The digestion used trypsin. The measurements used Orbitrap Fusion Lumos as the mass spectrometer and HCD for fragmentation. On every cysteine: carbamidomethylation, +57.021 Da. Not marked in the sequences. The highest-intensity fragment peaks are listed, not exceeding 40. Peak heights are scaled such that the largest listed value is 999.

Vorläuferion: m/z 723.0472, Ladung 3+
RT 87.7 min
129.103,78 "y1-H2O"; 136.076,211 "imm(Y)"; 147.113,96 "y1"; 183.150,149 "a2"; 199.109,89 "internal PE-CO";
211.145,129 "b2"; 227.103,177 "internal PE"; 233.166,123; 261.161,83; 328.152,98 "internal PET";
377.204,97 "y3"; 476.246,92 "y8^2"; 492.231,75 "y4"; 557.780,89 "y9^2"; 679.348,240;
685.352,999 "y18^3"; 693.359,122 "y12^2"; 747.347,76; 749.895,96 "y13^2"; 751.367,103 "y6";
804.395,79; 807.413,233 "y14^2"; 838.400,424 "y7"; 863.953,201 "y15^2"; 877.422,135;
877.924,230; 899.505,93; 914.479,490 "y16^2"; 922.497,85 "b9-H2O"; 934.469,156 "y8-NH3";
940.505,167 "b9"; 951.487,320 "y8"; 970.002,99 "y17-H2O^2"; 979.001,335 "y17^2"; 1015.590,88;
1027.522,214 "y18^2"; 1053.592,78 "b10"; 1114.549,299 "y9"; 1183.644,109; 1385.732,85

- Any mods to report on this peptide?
  No, there is none to report.

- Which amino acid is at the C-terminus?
  That is lysine (K).

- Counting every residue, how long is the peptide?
  19 residues.

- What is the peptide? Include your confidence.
  LPETIDLSALYLSMKDTEK
Match probability: 99%